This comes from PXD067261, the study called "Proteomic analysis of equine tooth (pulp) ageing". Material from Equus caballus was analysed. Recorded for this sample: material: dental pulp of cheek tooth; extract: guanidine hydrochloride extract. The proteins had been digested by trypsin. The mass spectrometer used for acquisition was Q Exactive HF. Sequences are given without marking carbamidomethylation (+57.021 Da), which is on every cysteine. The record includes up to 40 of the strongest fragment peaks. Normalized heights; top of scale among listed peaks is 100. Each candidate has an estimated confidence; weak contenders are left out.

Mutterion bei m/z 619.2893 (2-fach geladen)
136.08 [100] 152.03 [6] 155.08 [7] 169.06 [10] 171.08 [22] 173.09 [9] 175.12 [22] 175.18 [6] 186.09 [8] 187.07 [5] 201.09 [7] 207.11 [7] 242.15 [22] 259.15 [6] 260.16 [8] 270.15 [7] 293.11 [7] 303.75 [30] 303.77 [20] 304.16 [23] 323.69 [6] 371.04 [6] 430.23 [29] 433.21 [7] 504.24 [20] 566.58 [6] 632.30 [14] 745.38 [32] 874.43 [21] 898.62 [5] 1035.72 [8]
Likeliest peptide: EAYELQAEER [99%]
Theoretical neutral mass: 1236.5622 Da
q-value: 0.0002
Taxon: Equus caballus
Neutral mass: 1236.564 Da
Interpreted peaks:
  175.12 y1 +R
  304.16 y2 +E
  433.21 y3 +E
  504.24 y4 +A
  632.30 y5 +Q
  745.38 y6 +L
  874.43 y7 +E
  201.09 b2 +EA
  173.09 a2
  242.15 internal LQ
  293.11 internal YE
  136.08 Imm-Y